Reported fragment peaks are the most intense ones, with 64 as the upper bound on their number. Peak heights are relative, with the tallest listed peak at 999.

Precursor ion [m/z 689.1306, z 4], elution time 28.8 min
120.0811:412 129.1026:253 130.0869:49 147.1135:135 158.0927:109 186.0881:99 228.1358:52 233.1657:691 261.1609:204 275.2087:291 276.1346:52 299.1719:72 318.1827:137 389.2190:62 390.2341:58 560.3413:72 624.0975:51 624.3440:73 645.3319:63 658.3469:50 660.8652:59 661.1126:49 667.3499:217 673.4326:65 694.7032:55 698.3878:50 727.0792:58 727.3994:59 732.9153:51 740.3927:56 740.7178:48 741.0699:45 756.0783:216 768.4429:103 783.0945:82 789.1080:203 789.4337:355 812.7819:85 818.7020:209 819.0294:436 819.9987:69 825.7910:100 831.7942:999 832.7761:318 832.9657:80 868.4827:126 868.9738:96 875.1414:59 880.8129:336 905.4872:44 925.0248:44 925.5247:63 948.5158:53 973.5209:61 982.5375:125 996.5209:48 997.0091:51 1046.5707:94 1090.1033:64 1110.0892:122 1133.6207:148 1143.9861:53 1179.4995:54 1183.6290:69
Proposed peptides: {"LFGAVSSKDIAEALERQHQIAVDKK": 0.99}
Molecular formula: C121H201N35O38
Calculated monoisotopic mass: 2752.4872 Da
Matched intensity: 65%
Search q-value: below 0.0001
Residues the ladder does not order: L14-Q19, A21-V22
Fragment assignments: imm. F 120.0811, y1-H2O 129.1026, y1-NH3 130.0869, y1 147.1135, GAV internal 228.1358, a2 233.1657, b2 261.1609, y2 275.2087, FGA internal 276.1346, b3 318.1827, b4 389.2190, y3 390.2341, y5 560.3413, y23^4 624.0975, y23^4+i 624.3440, b13^2 645.3319, y24^4 660.8652, y24^4+i 661.1126, y6 673.4326, y19^3 727.0792, y12^2 732.9153, y20^3 756.0783, y13^2 768.4429, y21^3 789.1080, y22^3 812.7819, y23^3 831.7942, y14^2 832.9657, y15^2 868.4827, y24^3 880.8129, b9 905.4872, y16^2 925.0248, y16^2+i 925.5247, y17-H2O^2 973.5209, y17^2 982.5375, y18^2 1046.5707, y19^2 1090.1033, y20^2 1133.6207

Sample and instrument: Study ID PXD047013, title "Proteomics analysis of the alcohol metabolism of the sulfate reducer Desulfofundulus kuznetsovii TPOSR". The analysed material came from Desulfofundulus sp. TPOSR. Sample conditions: strain: TPOSR (DSM 110707); genome: GCF_011393055.1; material: cells; treatment: lactate (20 mM) as electron donor; time: mid-exponential phase. The enzyme used for digestion was trypsin. Spectra were recorded on Orbitrap Exploris 480 using HCD fragmentation.